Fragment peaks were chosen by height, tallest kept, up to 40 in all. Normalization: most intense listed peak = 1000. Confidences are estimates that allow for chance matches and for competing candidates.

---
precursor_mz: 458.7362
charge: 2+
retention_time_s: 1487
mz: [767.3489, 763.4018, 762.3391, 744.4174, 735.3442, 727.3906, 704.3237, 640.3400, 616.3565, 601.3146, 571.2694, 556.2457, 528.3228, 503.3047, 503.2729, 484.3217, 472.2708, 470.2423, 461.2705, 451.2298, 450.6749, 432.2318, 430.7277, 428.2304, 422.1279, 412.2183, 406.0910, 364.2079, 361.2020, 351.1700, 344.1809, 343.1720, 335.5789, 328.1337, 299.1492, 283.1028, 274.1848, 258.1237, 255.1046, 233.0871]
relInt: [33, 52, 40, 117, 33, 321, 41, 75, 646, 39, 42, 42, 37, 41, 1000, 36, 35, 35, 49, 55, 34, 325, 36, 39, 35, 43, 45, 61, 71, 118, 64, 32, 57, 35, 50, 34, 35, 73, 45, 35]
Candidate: GDQIAAWR (secure, 99%)
Calculated mass: 915.4563 Da; Bond coverage: 5 of 7; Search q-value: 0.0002; Protein match: NTF2 superfamily protein (CCNA_03898, A0A0H3ICS7); Protein positions: 105-112
Fragment assignments:
258.1237 int(AW)
283.1028 b3-H2O
361.2020 y2
432.2318 y3
503.2729 y4
616.3565 y5
727.3906 y6-NH3
744.4174 y6

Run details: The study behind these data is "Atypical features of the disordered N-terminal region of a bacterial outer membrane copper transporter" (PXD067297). The analysed material came from Caulobacter vibrioides NA1000. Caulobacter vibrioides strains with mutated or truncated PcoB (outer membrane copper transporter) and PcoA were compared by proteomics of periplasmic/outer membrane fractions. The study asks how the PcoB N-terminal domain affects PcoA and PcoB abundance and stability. Sample details: strain: NA1000; medium: PYE. Digestion enzyme: trypsin. Acquired on timsTOF Pro.